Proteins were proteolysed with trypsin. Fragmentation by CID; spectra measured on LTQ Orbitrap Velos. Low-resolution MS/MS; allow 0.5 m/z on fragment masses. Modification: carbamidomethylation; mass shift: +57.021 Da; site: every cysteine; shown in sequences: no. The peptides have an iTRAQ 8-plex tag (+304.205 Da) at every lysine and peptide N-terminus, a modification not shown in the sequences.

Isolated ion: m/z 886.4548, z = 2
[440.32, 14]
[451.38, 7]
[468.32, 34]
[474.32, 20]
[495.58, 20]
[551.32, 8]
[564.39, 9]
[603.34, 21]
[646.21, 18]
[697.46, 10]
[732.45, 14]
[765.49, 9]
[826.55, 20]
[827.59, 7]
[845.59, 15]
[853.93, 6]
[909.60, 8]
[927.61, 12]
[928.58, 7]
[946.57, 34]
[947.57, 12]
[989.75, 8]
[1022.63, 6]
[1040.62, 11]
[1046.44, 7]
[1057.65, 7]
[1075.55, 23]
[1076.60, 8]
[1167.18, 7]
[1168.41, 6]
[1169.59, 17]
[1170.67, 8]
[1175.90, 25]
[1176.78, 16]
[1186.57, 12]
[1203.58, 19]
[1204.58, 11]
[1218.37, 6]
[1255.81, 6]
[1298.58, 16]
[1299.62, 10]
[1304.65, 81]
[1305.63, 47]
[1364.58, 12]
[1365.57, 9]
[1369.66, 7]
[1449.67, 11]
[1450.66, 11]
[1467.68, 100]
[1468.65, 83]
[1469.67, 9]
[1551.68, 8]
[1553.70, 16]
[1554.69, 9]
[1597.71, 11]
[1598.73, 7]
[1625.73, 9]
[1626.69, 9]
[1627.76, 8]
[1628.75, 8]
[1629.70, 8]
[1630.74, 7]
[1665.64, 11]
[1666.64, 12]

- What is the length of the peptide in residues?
  Number of residues: 12.

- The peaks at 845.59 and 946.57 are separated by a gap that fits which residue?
  For a gap of 100.98, the match is threonine (T), with residue mass 101.05.

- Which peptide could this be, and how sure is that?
  YTQETIEEAVER
Assignment confidence: almost certain

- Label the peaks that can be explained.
  1304.65	y11
1305.63	y11 iso1
468.32	b1
946.57	y8
1075.55	y9
603.34	y5
474.32	y4
826.55	b4
1203.58	y10
1169.59	b7
1298.58	b8
845.59	y7
732.45	y6
440.32	a1
1186.57	y10-NH3
927.61	b5
947.57	y8 iso1
1597.71	b11
1204.58	y10 iso1
1040.62	b6
697.46	b3
1299.62	b8 iso1
1076.60	y9 iso1
909.60	b5-H2O
1170.67	b7 iso1
551.32	b2-H2O
1598.73	b11 iso1
1369.66	b9
1057.65	y9-H2O
1022.63	b6-H2O